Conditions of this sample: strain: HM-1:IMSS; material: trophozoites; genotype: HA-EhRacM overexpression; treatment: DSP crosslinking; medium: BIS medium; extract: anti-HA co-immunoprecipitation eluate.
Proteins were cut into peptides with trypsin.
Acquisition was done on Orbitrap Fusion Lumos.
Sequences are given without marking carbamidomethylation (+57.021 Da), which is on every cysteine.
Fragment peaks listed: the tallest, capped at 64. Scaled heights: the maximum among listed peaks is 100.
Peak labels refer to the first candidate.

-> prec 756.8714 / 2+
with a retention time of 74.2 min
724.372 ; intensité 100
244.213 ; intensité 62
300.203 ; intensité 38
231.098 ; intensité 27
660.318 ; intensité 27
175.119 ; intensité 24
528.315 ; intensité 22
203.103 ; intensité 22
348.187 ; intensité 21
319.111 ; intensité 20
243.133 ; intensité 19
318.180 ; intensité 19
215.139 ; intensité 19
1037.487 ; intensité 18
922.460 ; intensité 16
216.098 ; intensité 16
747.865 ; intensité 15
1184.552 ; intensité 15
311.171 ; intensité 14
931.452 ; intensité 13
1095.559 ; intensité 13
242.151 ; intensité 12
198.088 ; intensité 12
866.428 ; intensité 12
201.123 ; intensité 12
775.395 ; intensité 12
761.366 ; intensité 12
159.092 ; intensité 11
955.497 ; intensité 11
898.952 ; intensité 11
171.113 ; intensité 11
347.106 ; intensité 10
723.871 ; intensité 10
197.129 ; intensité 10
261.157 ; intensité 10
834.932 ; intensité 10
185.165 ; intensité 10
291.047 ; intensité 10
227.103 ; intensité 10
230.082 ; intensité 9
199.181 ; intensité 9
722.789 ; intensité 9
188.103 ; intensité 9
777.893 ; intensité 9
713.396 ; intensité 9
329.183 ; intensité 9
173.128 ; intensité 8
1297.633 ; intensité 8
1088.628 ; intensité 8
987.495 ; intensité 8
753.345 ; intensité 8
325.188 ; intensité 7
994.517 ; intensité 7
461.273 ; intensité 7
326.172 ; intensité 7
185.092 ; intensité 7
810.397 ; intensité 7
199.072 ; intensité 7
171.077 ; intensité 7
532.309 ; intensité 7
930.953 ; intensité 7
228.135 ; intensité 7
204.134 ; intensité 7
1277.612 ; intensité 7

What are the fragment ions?
  204.134 y2 +GK
  261.157 y3 +G
  348.187 y4 +S
  461.273 y5 +L
  532.309 y6 +A
  775.395 y8 +NE
  922.460 y9 +F
  1037.487 y10 +D
  1184.552 y11 +F
  1297.633 y12 +L
  216.098 b2 +QS
  329.183 b3 +L
  198.088 b2-H2O
  199.072 b2-NH3
  311.171 b3-H2O
  188.103 a2
  747.865 precursor-H2O²⁺

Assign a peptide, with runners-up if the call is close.
QSLFDFNEALSGGK - 99%

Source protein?
Rab GTPase activating protein, putative (EHI_015260, C4M0W4), residues 127 to 140.